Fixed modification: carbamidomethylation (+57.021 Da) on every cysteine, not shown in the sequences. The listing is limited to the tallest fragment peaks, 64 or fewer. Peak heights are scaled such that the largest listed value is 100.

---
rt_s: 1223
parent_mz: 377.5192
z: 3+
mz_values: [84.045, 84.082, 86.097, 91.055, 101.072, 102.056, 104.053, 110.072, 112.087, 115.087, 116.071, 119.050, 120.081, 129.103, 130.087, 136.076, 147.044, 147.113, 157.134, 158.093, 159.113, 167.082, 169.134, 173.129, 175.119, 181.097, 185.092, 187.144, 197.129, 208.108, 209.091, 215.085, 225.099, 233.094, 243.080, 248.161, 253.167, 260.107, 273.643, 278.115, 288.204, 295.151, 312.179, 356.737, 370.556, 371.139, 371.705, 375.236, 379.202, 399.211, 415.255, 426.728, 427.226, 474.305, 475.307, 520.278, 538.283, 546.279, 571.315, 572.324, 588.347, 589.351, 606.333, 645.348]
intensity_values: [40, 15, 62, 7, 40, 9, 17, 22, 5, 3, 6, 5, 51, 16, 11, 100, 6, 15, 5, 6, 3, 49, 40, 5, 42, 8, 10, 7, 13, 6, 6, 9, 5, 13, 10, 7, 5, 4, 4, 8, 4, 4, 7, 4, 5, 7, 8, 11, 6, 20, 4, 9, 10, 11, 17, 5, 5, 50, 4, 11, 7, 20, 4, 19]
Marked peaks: 175.119 -> y1 | 312.179 -> y2 | 399.211 -> y3 | 546.279 -> y4 | 273.643 -> y4++ | 645.348 -> y5 | 371.705 -> y6++ | 158.093 -> y1-NH3 | 295.151 -> y2-NH3 | 426.728 -> y7-H2O++ | 243.080 -> b2-H2O | 371.139 -> b3-H2O | 102.056 -> a1 | 233.094 -> a2 | 84.045 -> E-H2O immonium | 101.072 -> Q immonium | 104.053 -> M immonium | 110.072 -> H immonium | 112.087 -> R-NH3 immonium | 120.081 -> F immonium | 427.226 -> y7-H2O++ iso1
Top candidate: EMQPVFSHR
Estimated confidence: 99%
PTMs: none | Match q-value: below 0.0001 | Neutral mass: 1129.536 Da | Stretches of unproven order: E1-Q3

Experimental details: The runs appear to be proteomic (1 µg total) injections of what may be sand samples, possibly extracted with acetic acid. They fall into two groups (e1 and e2) with three runs each. Proteolysis: trypsin. The peptide ions were fragmented by HCD.